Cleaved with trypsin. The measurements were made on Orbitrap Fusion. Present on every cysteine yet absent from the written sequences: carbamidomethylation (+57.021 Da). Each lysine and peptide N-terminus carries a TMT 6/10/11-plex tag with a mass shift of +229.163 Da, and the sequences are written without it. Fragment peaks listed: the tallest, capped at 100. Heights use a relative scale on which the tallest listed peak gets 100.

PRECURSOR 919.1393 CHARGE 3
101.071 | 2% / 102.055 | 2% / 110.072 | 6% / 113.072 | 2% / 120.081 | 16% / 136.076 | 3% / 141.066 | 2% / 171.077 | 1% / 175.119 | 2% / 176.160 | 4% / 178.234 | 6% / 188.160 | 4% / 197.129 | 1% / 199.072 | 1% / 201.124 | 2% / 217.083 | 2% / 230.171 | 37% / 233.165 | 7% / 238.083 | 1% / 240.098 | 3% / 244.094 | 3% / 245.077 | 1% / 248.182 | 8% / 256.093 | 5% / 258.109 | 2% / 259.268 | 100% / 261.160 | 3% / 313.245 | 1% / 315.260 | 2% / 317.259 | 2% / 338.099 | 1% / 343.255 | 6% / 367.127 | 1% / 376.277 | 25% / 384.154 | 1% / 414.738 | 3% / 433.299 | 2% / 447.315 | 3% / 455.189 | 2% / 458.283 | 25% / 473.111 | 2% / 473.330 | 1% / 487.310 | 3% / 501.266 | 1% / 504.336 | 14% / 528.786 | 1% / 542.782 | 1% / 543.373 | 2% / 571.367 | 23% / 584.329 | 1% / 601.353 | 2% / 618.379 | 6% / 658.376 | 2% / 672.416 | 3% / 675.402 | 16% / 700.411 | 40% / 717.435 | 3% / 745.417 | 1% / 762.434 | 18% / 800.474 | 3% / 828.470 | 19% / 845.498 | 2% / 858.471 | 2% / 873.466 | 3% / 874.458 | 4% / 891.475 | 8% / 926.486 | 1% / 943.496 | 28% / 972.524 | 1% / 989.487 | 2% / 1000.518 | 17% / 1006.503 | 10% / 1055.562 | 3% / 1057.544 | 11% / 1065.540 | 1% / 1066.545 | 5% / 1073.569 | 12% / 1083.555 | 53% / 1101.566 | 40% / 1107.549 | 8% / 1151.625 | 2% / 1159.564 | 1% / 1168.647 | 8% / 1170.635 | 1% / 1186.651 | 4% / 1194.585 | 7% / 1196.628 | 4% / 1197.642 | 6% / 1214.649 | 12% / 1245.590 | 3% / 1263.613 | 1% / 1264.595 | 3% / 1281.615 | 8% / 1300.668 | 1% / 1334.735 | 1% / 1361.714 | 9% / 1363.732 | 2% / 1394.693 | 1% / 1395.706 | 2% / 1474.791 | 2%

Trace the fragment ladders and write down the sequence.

Precursor m/z = 919.1393, charge = 3+, neutral mass = 2754.396 Da.

y series (read from the C-terminus; start 19.018, water plus a proton):
y1 376.277: +357.259 = K(+229.16)
y2 504.336: +128.059 = Q
y3 618.379: +114.043 = N
y4 675.402: +57.023 = G
y5 762.434: +87.032 = S
y6 891.475: +129.041 = E
y7 1006.503: +115.028 = D
y8 1107.549: +101.046 = T
y9 1194.585: +87.036 = S
y10 1281.615: +87.030 = S
y11 1394.693: +113.078 = L/I
Subtract the last y ion from the whole peptide (MH+): 1360.71 = a gap of unknown composition

The b series is read from the N-terminus and starts from a proton (1.007):
b1 343.255: +342.248 = L/I with the terminal +229.16
b2 458.283: +115.028 = D
b3 571.367: +113.084 = L/I
b4 700.411: +129.044 = E
b5 828.470: +128.059 = Q
b6 943.496: +115.026 = D
b7 1000.518: +57.022 = G
b8 1101.566: +101.048 = T
b9 1214.649: +113.083 = L/I
b10 1361.714: +147.065 = F
b11 1474.791: +113.077 = L/I

Peptide match IDIEQDGTIFISSTDESGNQK; calc. mass 2754.397 Da. The mass differences alone cannot distinguish L from I.

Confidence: 99%
Ion assignments: y(1) +K = 376.277, y(2) +Q = 504.336, y(3) +N = 618.379, y(4) +G = 675.402, y(5) +S = 762.434, y(6) +E = 891.475, y(7) +D = 1006.503, y(8) +T = 1107.549, y(9) +S = 1194.585, y(10) +S = 1281.615, y(11) +I = 1394.693, b(1) +I = 343.255, b(2) +D = 458.283, b(3) +I = 571.367, b(4) +E = 700.411, b(5) +Q = 828.470, b(6) +D = 943.496, b(7) +G = 1000.518, b(8) +T = 1101.566, b(9) +I = 1214.649, b(10) +F = 1361.714, b(11) +I = 1474.791, y(2)-NH3 = 487.310, y(3)-NH3 = 601.353, y(4)-NH3 = 658.376, y(6)-H2O = 873.466, y(10)-H2O = 1263.613, y(10)-NH3 = 1264.595, b(8)-H2O = 1083.555, a(1) = 315.260, a(3) = 543.373, a(4) = 672.416, a(5) = 800.474, a(7) = 972.524, a(8) = 1073.569, a(9) = 1186.651, internal TD-H2O = 199.072, internal IS = 201.124, internal TD = 217.083, internal IF-CO = 233.165, internal EQ-H2O = 240.098, internal QD = 244.094, internal DE = 245.077, internal EQ = 258.109, internal IF = 261.160, Q immonium = 101.071, E immonium = 102.055, F immonium = 120.081, whole tag = 230.171, y(11) isotope = 1395.706